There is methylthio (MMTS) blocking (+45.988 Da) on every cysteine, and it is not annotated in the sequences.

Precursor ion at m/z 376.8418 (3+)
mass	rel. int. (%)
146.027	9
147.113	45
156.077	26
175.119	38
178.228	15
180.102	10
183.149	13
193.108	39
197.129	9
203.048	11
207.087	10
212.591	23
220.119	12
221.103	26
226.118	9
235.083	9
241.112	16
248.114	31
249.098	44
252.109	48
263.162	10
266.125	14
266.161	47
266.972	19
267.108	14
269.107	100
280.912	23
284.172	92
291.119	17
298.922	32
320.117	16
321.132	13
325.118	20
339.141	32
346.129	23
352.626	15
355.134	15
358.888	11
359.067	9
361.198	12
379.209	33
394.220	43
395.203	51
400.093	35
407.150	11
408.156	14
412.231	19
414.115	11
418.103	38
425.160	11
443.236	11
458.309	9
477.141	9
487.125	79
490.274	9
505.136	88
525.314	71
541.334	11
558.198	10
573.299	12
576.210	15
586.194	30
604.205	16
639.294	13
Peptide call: HMCSVLQHK
Certainty: 99%
PTMs: only the fixed ones
Molecular formula: C46H77N15O12S3
Precursor error: -0.2 ppm
Bond coverage: 7 of 8
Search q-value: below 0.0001
Protein match: Leucine-rich repeat flightless-interacting protein 2 (Lrrfip2, Q91WK0)
Protein positions: 192-200
Measured neutral mass: 1127.504 Da
Fragment ions:
ion	m/z
b2	269.107
y2	284.172
b4	505.136
b4-H2O	487.125
y4	525.314
y3-NH3	395.203
y2-H2O	266.161
y1	147.113
y3-H2O	394.220
b3	418.103
b3-H2O	400.093
LQH internal	379.209
b5-H2O	586.194
y3	412.231
a2	241.112
b5	604.205
a5	576.210
QH internal	266.125
y4²⁺	263.162
a4	477.141

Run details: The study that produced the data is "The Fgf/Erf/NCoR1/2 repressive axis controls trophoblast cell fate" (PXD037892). Taxonomy: Mus musculus. Anti-FLAG M2 co-immunoprecipitation from nuclear extracts of Tbl1x-3xFlag trophoblast stem cells; on-bead trypsin/LysC digestion; nano RSLC coupled to Orbitrap Fusion Lumos or Q Exactive HF. Conditions of this sample: strain: TSGFP trophoblast stem cell line; material: trophoblast stem cells; genotype: Tbl1x-3xFlag overexpression; treatment: PD0325901; dose: 3 µM; extract: anti-FLAG co-immunoprecipitation of nuclear extract, on-bead digest; method: Orbitrap Fusion Lumos. Proteins were cut into peptides with trypsin. Note that fragmentation was by HCD.